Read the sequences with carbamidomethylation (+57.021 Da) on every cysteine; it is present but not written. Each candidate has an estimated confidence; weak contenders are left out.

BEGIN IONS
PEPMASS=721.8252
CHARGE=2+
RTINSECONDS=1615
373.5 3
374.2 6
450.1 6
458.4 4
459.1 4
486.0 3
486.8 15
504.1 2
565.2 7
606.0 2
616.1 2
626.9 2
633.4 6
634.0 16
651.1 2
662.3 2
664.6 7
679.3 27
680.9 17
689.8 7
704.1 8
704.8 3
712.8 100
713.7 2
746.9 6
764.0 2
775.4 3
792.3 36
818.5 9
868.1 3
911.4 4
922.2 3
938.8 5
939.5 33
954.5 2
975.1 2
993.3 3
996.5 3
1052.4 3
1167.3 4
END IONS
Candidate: QM(+15.99)DLFLNDM(+15.99)QR - 99%
Modifications: oxidation on M2 and oxidation on M9 | Molecular formula: C59H95N17O21S2 | Share of listed intensity explained: 62% | Bond coverage: 6 of 10 | From protein: Trigger factor (tig, A0A2T5ILQ5) | Position in protein: 316-326
Matched peaks: 450.1 y_3; 504.1 b_4; 565.2 y_4; 633.4 b_5-H2O; 651.1 b_5; 662.3 y_5-NH3; 679.3 y_5; 712.8 p-H2O 2+; 775.4 y_6-NH3; 792.3 y_6; 939.5 y_7; 993.3 b_8; 1052.4 y_8

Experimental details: Organism(s): Trichococcus patagoniensis. Cells lysed by French press; 40 µg protein run briefly on SDS gel, Coomassie stained, reduced and carbamidomethylated, cut into 4 slices, in-gel trypsin digestion; nanoLC–LTQ-Orbitrap XL MS/MS. Sample details: strain: DSM 18806T; material: cells; treatment: growth at 30 °C; extract: French press lysate, in-gel tryptic digest; fraction: gel slice b. Proteins were cut into peptides with trypsin. Fragmentation used: CID. Fragment m/z values are accurate only to about 0.5.